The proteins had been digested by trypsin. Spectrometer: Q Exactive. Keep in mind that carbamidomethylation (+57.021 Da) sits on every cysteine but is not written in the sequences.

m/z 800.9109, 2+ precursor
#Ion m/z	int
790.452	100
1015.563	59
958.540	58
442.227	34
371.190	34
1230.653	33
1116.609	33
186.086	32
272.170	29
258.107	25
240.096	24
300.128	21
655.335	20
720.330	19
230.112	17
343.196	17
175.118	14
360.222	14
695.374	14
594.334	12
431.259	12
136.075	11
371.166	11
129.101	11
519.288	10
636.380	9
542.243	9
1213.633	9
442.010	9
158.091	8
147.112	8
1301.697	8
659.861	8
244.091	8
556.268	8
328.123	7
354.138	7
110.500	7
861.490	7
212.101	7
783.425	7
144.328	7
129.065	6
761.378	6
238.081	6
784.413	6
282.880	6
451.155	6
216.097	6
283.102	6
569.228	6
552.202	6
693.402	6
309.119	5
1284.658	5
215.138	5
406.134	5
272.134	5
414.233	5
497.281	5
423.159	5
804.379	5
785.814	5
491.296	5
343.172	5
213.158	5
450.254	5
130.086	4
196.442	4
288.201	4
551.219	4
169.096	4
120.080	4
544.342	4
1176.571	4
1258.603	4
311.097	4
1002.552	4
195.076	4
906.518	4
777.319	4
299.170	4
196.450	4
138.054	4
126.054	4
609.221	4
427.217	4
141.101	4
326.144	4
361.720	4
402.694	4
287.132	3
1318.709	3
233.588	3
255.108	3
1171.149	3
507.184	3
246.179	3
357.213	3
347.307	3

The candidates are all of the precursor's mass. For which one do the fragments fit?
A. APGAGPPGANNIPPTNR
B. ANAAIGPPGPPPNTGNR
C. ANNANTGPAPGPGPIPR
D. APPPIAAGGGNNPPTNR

C, ANNANTGPAPGPGPIPR. Matches (b and y ions) = 2 for A, 2 for B, 14 for C and 2 for D.

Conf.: 99%
Fragment assignments: y(8) = 790.45; y(11) = 1015.56; y(10) = 958.54; y(13) = 1230.65; y(12) = 1116.61; b(2) = 186.09; y(2) = 272.17; b(3) = 300.13; y(1) = 175.12; b(4) = 371.17; int PGPGPI = 519.29; y(6) = 636.38; y(13)-NH3 = 1213.63; a(2) = 158.09; y(14) = 1301.70; b(4)-NH3 = 354.14; y(9) = 861.49; int GPG = 212.10; int NT = 216.10; b(3)-NH3 = 283.10; b(6)-NH3 = 569.23; y(7) = 693.40; y(14)-NH3 = 1284.66; a(3) = 272.13; a(4) = 343.17; int PA = 169.10; int PA-CO = 141.10; int ANT = 287.13